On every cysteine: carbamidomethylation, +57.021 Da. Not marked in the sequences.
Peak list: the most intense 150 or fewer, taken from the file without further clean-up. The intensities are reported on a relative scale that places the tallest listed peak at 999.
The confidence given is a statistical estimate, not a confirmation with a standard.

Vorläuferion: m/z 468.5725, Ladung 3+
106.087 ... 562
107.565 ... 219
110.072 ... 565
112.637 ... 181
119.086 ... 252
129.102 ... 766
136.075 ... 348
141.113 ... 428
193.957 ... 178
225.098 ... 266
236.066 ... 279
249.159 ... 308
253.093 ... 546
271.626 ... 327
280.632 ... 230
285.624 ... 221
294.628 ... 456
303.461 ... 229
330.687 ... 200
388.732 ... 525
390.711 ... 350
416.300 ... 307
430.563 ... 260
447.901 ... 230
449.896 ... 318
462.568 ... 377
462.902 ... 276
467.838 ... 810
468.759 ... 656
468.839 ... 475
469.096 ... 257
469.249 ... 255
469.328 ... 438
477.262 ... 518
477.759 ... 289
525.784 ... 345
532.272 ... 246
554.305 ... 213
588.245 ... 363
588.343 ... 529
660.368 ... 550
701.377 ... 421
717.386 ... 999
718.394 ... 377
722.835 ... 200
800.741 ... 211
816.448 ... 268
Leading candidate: DHTPHVEGDLKR
Probability correct: 99%
Modifications: none; Chemical formula: C59H94N20O20; Monoisotopic mass: 1402.6953 Da; Cleavages seen: 7 of 11
Explained peaks: 416.300 (y_3), 588.343 (y_5), 717.386 (y_6), 816.448 (y_7), 477.262 (y_8^2), 525.784 (y_9^2), 253.093 (b_2), 588.245 (b_5), 294.628 (b_5^2), 285.624 (b_5-H2O^2), 225.098 (a_2), 462.568 (prec-H2O^3), 110.072 (imm H), 462.902 (prec-H2O^3 13C), 477.759 (y_8^2 13C), 718.394 (y_6 13C)

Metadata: The sample originates from Bacillus atrophaeus ATCC 9372. Experimental condition: strain: ATCC 9372; material: spores; extract: SDS-PAGE single band, trypsin digest. Cleavage enzyme: trypsin. The mass spectrometer was Q Exactive HF.